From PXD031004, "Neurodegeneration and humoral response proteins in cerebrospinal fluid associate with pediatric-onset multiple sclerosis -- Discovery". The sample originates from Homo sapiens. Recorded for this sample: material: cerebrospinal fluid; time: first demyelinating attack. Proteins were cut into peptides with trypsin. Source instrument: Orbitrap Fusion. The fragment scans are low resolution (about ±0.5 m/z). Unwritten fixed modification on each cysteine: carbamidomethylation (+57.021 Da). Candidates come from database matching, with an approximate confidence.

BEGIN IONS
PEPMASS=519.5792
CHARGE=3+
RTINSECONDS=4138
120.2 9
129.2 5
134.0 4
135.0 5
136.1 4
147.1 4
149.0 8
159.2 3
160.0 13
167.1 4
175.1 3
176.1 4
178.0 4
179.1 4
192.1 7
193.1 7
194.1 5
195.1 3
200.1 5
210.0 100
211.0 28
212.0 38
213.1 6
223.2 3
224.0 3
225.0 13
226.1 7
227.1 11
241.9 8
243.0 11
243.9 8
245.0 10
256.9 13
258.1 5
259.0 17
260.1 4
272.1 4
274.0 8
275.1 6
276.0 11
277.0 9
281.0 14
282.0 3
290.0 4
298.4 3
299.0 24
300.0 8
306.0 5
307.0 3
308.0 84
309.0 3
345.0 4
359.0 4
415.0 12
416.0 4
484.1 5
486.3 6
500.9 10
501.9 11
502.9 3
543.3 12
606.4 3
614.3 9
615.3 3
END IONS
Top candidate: LFDMSAFMAGPGNAK [0.90]
Mods: none; Intensity explained: 19%; Bond coverage: 4 of 14; Observed mass: 1555.716 Da; Order not shown by the fragments: L1-M8, P11-A14
Ions assigned: 147.1 = y1, 486.3 = y5, 543.3 = y6, 614.3 = y7, 308.0 = y7++, 120.2 = imm F, 615.3 = y7 M+1